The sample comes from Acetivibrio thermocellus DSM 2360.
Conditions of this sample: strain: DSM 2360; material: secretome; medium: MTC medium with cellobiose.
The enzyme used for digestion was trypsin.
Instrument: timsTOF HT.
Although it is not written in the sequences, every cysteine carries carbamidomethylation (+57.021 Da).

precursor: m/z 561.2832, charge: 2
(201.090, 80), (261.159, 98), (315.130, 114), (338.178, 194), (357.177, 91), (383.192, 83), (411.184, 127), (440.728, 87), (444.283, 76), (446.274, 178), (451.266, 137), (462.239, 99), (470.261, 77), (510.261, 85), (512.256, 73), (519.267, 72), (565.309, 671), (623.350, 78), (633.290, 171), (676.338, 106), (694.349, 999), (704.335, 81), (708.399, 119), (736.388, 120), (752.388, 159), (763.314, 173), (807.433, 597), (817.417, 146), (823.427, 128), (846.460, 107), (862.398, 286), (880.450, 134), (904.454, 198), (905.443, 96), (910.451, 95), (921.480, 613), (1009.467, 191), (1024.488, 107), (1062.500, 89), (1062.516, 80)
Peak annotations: 338.18 -> y(2) | 451.27 -> y(3) | 565.31 -> y(4) | 694.35 -> y(5) | 807.43 -> y(6) | 921.48 -> y(7) | 201.09 -> b(2) | 315.13 -> b(3) | 676.34 -> y(5)-H2O | 904.45 -> y(7)-NH3 | 411.18 -> b(4)-NH3 | 357.18 -> internal-ENL | 470.26 -> internal-LENL
Peptide call: AENLENLYR, probability 0.99
Mods: none
Theoretical neutral mass: 1120.5513 Da
Mass error: +0.5 ppm
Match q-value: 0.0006
Species: Acetivibrio thermocellus
Measured neutral mass: 1120.552 Da